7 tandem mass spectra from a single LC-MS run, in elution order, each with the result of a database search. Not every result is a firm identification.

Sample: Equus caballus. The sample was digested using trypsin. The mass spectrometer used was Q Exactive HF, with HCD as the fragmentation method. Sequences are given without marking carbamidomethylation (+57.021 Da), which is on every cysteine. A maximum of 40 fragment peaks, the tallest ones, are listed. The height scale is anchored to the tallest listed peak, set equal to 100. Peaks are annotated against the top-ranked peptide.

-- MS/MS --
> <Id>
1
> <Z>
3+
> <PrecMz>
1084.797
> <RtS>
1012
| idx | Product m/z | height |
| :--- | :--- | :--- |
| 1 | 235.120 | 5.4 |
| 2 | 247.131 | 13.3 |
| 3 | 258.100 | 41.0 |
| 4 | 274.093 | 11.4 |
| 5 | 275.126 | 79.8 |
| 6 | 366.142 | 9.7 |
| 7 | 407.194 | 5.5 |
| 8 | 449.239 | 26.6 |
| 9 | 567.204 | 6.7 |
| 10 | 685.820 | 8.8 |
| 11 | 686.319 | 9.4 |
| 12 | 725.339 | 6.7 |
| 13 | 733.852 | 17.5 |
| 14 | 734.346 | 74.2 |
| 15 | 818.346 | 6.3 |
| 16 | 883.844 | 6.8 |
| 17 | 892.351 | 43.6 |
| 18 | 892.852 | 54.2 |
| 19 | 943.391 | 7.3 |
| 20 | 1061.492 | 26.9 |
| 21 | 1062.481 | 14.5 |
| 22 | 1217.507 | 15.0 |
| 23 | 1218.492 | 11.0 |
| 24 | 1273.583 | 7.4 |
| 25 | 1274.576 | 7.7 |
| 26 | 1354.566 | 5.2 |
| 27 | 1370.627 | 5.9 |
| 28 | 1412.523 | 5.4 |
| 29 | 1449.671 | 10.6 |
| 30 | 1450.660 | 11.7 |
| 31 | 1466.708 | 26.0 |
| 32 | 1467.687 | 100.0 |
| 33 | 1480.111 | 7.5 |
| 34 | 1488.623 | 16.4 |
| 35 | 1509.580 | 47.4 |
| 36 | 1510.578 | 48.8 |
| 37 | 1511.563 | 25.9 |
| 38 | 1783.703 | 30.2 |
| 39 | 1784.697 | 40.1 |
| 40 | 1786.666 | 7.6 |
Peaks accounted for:
mz,ion
449.239,y3
1061.492,y9
1273.583,y11
1370.627,y12
685.820,y12++
1467.687,y13
734.346,y13++
1488.623,y26++
275.126,b2
818.346,b7
1217.507,b10
1354.566,b11
1783.703,b15
892.351,b15++
1449.671,y13-H2O
1450.660,y13-NH3
725.339,y13-H2O++
1480.111,y26-NH3++
247.131,a2
235.120,internal-HP
407.194,internal-DPPP
686.319,y12++ iso1
892.852,b15++ iso1
1274.576,y11 iso1
1784.697,b15 iso1
What it could be:
1) HHPHGHDFHDHGPCDPPPN(+0.98)SQGPQDHHR isolated at M+2, fair, 80%
2) something unlisted, speculative, 20%

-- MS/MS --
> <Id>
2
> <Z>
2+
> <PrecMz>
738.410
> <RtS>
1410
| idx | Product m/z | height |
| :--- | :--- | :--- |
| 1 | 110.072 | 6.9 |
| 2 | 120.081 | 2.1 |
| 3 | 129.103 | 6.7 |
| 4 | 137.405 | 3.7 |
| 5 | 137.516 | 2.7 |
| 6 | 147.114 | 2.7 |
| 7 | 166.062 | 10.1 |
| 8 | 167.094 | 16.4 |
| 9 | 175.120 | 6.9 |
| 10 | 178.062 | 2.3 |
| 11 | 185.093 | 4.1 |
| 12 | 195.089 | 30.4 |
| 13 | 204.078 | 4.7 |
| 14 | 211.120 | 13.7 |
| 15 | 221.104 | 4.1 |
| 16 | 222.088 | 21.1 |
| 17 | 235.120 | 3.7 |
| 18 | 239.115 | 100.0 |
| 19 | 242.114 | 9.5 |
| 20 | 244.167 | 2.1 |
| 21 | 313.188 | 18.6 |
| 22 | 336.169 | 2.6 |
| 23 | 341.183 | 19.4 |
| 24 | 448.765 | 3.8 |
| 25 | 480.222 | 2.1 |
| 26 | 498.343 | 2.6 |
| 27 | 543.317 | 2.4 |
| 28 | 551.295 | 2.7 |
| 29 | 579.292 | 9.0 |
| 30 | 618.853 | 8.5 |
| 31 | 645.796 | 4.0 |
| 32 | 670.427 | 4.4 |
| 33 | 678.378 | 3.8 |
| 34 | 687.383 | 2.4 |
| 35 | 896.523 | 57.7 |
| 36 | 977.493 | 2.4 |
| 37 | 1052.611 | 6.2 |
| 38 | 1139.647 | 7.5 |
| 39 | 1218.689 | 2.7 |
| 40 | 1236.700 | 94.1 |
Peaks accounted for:
mz,ion
175.120,y1
498.343,y4
670.427,y6
896.523,y8
448.765,y8++
1052.611,y10
1139.647,y11
1236.700,y12
618.853,y12++
687.383,y13++
239.115,b2
336.169,b3
480.222,b5
579.292,b6
1218.689,y12-H2O
678.378,y13-H2O++
221.104,b2-H2O
211.120,a2
551.295,a6
185.093,internal-PS
235.120,internal-HP
242.114,internal-PSG
341.183,internal-PSGV
110.072,Imm-H
What it could be:
1) THPSGVPETAPLIR isolated at M+1, firm, 99%
Formula: C65H107N19O20

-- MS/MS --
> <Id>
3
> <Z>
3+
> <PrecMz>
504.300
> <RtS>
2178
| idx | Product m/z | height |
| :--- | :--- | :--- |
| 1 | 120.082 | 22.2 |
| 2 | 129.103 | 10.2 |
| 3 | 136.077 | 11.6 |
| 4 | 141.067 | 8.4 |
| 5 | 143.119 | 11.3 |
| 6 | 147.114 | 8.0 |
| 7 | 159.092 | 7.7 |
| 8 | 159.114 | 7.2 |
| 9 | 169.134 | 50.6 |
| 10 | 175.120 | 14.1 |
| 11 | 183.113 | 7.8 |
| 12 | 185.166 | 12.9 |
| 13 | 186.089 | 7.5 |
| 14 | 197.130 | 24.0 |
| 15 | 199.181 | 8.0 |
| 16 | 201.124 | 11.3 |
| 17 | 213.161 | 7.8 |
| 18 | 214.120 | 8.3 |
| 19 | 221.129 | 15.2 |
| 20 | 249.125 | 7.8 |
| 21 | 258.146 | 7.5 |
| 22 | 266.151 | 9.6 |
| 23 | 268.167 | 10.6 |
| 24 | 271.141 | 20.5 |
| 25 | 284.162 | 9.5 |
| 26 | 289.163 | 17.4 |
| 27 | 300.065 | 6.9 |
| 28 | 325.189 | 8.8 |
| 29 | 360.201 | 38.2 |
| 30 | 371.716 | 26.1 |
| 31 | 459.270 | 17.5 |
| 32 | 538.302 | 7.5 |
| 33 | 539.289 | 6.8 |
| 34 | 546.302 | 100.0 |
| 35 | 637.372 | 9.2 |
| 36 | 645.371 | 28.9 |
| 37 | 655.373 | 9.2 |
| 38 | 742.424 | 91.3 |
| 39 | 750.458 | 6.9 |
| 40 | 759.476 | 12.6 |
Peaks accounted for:
mz,ion
175.120,y1
289.163,y3
360.201,y4
459.270,y5
546.302,y6
645.371,y7
742.424,y8
371.716,y8++
214.120,b2
271.141,b3
637.372,b7-H2O
750.458,b8-H2O
169.134,internal-PV-CO
185.166,internal-VL-CO
186.089,internal-AGG
197.130,internal-PV
213.161,internal-VL
258.146,internal-SVA
266.151,internal-PVS-H2O
284.162,internal-PVS
What it could be:
1) VNGVLTALPVSVAGGR isolated at M+1, firm, 99%
Formula: C66H116N20O20

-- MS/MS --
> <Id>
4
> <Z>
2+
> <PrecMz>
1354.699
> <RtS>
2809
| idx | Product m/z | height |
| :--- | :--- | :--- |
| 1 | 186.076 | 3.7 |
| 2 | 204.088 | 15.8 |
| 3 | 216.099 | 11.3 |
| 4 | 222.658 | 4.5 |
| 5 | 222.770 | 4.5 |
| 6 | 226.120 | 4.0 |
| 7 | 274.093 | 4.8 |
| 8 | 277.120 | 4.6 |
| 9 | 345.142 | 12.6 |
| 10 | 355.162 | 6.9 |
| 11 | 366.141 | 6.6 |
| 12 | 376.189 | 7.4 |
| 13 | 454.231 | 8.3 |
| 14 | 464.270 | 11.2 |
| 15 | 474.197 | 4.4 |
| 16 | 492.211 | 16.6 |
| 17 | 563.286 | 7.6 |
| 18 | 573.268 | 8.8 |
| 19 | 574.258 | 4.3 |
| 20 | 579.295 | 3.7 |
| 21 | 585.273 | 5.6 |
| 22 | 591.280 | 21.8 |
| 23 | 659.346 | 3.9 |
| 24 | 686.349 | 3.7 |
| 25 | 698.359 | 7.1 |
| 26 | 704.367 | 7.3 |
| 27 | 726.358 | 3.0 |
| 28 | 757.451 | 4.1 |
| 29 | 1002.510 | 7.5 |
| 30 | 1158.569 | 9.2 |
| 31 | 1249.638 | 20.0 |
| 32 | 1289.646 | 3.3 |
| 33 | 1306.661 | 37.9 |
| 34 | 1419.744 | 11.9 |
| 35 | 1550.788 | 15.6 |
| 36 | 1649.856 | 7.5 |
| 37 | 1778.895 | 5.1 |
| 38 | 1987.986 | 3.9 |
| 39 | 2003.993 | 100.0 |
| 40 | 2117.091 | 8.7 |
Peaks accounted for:
mz,ion
579.295,y5
726.358,y6
1249.638,y11
1306.661,y12
1419.744,y13
1550.788,y14
1649.856,y15
1778.895,y16
1002.510,y18++
2117.091,y19
216.099,b2
345.142,b3
492.211,b4
591.280,b5
704.367,b6
474.197,b4-H2O
573.268,b5-H2O
574.258,b5-NH3
686.349,b6-H2O
563.286,a5
226.120,internal-PQ
277.120,internal-EF
355.162,internal-PQE
376.189,internal-EFV
454.231,internal-PQEV
585.273,internal-PQEVM
698.359,internal-PQEVML
What it could be:
1) SQEFVIPQEVMLGPGQQLFDFAAR isolated at M+1, firm, 99%
Formula: C123H187N31O36S

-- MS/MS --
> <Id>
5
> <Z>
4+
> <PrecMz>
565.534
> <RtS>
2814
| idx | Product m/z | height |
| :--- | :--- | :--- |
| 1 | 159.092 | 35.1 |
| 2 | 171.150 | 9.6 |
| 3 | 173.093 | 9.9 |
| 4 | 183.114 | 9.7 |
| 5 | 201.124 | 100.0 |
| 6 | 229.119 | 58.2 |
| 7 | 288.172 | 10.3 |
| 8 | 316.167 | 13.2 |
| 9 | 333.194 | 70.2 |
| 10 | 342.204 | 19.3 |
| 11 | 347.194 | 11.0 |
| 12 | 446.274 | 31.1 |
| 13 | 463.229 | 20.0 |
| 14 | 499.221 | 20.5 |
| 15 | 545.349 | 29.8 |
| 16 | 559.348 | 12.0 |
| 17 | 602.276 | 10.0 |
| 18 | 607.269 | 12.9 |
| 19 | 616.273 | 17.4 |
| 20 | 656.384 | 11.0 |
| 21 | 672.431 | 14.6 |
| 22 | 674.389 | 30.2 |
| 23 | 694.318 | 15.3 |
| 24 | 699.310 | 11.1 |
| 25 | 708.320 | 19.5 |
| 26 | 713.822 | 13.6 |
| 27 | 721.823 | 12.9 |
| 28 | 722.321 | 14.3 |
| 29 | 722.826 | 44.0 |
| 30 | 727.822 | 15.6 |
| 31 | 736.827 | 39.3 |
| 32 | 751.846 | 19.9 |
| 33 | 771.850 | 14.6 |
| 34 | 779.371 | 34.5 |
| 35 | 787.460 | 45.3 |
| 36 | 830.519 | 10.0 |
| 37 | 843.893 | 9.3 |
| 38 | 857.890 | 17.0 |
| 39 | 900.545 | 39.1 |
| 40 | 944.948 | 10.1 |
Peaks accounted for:
mz,ion
333.194,y2
446.274,y3
545.349,y4
674.389,y5
787.460,y6
708.320,y12++
751.846,y13++
944.948,y16++
173.093,b2
316.167,y2-NH3
656.384,y5-H2O
342.204,internal-LEV
159.092,Imm-W
What it could be:
1) ATVVCLISDFSPSGLEVIWK plus a calcium ion in place of two protons (+37.947 Da), site not determined, tentative, 40%
2) something unlisted, tentative, 60%

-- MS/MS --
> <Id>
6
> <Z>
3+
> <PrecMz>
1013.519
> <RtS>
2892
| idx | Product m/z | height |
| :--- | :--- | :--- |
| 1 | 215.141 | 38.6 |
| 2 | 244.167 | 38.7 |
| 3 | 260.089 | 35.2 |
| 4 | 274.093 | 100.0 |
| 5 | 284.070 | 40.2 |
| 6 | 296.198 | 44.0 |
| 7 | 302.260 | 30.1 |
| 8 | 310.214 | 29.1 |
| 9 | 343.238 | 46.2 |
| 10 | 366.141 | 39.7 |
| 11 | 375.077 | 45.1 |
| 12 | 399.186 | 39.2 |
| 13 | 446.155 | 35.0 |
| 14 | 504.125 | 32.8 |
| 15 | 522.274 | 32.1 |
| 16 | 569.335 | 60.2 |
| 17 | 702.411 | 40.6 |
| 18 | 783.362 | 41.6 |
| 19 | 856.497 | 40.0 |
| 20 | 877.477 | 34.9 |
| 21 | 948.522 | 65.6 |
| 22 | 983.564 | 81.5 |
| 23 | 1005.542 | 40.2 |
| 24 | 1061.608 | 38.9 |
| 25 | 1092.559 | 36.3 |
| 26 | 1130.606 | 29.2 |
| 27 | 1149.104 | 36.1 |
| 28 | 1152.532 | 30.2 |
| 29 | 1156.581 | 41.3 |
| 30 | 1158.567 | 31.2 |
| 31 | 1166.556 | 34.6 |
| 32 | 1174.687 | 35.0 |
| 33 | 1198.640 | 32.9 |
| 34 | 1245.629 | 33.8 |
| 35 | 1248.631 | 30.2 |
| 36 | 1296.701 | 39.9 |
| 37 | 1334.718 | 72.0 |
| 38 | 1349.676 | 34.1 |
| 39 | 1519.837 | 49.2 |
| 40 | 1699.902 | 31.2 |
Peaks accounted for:
mz,ion
948.522,y8
1005.542,y9
1248.631,y11
1349.676,y12
569.335,b6
What it could be:
1) VEGIAVDWIAGNIYWTDQGFDVIEVAR isolated at M+2, tentative, 60%
2) something unlisted, tentative, 40%

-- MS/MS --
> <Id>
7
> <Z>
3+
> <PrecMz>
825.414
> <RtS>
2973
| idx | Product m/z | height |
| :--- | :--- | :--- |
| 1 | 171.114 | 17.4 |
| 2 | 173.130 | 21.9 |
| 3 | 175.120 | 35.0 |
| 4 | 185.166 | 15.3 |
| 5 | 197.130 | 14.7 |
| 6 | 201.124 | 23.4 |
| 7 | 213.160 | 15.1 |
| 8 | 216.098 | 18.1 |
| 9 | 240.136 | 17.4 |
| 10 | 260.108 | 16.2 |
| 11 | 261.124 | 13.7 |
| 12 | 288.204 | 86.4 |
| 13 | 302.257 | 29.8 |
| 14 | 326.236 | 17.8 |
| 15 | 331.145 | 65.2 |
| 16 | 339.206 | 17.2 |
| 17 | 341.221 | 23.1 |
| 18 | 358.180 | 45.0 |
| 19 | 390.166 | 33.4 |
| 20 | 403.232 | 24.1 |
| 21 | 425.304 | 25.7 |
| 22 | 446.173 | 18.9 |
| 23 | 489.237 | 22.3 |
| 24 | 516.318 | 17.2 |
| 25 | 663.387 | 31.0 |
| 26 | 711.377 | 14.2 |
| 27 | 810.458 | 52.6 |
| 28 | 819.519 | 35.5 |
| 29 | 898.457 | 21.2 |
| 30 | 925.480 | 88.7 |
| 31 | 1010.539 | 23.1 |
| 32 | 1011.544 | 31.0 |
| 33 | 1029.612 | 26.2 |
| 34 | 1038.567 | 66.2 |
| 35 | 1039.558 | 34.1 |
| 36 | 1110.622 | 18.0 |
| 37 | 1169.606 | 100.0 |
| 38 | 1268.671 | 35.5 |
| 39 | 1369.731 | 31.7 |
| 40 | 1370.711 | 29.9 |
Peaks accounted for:
mz,ion
175.120,y1
288.204,y2
403.232,y3
516.318,y4
663.387,y5
810.458,y6
925.480,y7
1038.567,y8
1169.606,y9
1268.671,y10
1369.731,y11
171.114,b2
331.145,b3
173.130,internal-VT-CO
201.124,internal-VT
260.108,internal-CV
261.124,internal-PY
390.166,internal-PYE
446.173,internal-CVAD
489.237,internal-PYEV
What it could be:
1) GICVADPYEVTVMLDFFIDLR isolated at M+1, firm, 99%
Formula: C113H173N25O33S2